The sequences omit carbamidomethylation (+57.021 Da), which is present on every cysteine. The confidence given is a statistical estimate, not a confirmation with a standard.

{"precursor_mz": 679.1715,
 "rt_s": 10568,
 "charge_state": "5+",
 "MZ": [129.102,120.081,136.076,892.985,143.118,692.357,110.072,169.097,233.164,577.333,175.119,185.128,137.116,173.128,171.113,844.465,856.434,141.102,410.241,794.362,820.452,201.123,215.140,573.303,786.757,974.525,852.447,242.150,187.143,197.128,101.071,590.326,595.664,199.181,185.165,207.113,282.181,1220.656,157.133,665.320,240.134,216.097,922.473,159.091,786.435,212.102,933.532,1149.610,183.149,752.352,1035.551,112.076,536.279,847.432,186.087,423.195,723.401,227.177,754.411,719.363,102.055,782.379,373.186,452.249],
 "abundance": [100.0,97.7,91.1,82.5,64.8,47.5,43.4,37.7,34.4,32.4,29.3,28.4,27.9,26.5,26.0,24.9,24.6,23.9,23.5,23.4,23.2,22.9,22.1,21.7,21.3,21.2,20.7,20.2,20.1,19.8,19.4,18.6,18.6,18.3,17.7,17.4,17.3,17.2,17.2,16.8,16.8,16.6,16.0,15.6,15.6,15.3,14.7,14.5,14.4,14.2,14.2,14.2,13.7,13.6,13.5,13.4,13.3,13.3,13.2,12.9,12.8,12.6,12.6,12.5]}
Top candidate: GLDHLEEKIPALQYPPEKIASELKDTISTR
Confidence: 99%
Mods: none; Elemental formula: C151H247N39O49; Monoisotopic mass: 3390.8035 Da; Share of listed intensity explained: 63%; Bonds covered: 17 of 29; Stretches of unproven order: G1-L2, D3-H4, P10-Q13, P16-I19, S21-E22, T26-T29
Ion assignments:
175.119	y1
577.333	y5
692.357	y6
820.452	y7
933.532	y8
1149.610	y10
1220.656	y11
844.465	y15²⁺
892.985	y16²⁺
595.664	y16³⁺
974.525	y17²⁺
786.435	y21³⁺
171.113	b2
423.195	b4
212.102	b4²⁺
536.279	b5
665.320	b6
794.362	b7
922.473	b8
1035.551	b9
143.118	a2
141.102	internal PA-CO
157.133	internal AL-CO
169.097	internal PA
173.128	internal IS-CO
185.128	internal AL
187.143	internal TI-CO
197.128	internal TI-H2O
201.123	internal IS
215.140	internal TI
242.150	internal LQ
282.181	internal IPA
410.241	internal PALQ
452.249	internal PPEK
573.303	internal PALQY
101.071	imm. Q
102.055	imm. E
110.072	imm. H
136.076	imm. Y

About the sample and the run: Source species: Homo sapiens. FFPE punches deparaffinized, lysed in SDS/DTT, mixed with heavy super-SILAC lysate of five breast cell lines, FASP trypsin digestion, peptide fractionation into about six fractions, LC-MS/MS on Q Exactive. Sample details: material: breast tumour tissue (FFPE) spiked with super-SILAC mix. Cleavage enzyme: trypsin. Fragmentation technique: HCD.